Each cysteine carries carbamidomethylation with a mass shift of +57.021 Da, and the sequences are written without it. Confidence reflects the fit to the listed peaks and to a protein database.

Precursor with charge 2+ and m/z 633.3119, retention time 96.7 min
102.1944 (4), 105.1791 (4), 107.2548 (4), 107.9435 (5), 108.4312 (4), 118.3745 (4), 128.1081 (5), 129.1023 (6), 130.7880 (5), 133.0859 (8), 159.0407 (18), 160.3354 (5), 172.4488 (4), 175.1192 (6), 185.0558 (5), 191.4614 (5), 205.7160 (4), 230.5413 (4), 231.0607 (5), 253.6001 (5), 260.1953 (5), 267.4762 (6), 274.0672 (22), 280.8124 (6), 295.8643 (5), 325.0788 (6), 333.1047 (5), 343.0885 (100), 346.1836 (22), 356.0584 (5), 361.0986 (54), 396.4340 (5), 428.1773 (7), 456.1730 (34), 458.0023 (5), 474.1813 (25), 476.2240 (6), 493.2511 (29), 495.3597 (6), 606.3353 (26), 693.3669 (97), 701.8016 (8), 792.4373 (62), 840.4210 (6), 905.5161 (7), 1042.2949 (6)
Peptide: [Carbamyl]-DDSLVSIFGNR
Confidence: 99%
Molecular formula: C53H84N16O20; Mass error: +3.5 ppm; From protein: Peroxiredoxin-5, mitochondrial (PRDX5, P30044); Taxon: Homo sapiens; Precursor neutral mass: 1264.609 Da
What each peak is:
ion	m/z
b3-H2O	343.0885
y6	693.3669
y7	792.4373
b3	361.0986
b4-H2O	456.1730
y4	493.2511
y5	606.3353
b4	474.1813
b2	274.0672
y3	346.1836
b1	159.0407
y8	905.5161
y4-NH3	476.2240
y1	175.1192
a3	333.1047

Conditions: Source organism: Homo sapiens. Metastatic castration resistant prostate cancer tissues obtained at rapid autopsy were profiled by phosphoproteomics and integrated with mutational and transcriptomic data to infer activated kinases and signaling networks per patient. Patient pathway profiles were compared with prostate cancer cell lines such as 22Rv1. Sample details: method: Q Exactive. Spectra were acquired by HCD fragmentation.